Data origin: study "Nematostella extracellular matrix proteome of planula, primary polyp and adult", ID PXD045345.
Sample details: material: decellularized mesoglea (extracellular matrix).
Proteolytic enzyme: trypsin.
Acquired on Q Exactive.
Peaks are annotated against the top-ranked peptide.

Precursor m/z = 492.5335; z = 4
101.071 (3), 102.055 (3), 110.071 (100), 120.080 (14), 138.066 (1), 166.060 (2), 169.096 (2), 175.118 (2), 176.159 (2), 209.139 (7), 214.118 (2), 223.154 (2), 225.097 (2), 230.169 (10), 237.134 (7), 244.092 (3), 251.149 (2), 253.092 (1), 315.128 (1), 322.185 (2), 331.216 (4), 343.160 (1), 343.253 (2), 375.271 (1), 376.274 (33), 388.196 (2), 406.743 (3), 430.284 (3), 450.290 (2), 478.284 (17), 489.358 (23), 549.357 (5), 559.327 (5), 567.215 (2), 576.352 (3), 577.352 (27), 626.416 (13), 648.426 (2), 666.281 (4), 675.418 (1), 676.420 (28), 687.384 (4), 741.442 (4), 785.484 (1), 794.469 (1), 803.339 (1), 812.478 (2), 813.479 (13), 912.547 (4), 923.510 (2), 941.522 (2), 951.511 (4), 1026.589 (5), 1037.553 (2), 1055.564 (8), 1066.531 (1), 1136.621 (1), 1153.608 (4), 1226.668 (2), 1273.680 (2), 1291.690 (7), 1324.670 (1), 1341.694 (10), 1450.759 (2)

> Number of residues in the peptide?
13 amino acid residues.

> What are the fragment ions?
- 102.055: Imm-E
- 110.071: Imm-H
- 120.080: Imm-F
- 209.139: int VH-28
- 214.118: int VN
- 223.154: int HL-28
- 225.097: int DH-28
- 230.169: whole tag
- 237.134: int VH
- 244.092: int NE
- 251.149: int HL
- 253.092: int DH
- 315.128: int NEA
- 331.216: b1
- 343.160: int VNE
- 376.274: y1
- 406.743: y5^2+
- 450.290: a2
- 478.284: b2
- 489.358: y2
- 549.357: a3
- 577.352: b3
- 626.416: y3
- 648.426: a4
- 676.420: b4
- 741.442: y4
- 785.484: a5
- 794.469: y5-18
- 812.478: y5
- 813.479: b5
- 912.547: b6
- 923.510: y6-18
- 941.522: y6
- 1026.589: b7
- 1037.553: y7-18
- 1055.564: y7
- 1136.621: y8-18
- 1226.668: b9
- 1273.680: y9-18
- 1291.690: y9
- 1324.670: b10-17
- 1341.694: b10

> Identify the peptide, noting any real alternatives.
{"(+229.16)-TFVVHVNEADHLK(+229.16)": "confident"}

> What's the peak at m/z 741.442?
m/z 741.442 is identified as y4, representing the last 4 residues (DHLK), charge 1+.

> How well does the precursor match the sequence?
Taking 492.5333 as the calculated m/z, the error equals +0.4 ppm.

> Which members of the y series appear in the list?
y1, y2, y3, y4, y5, y6, y7 and y9.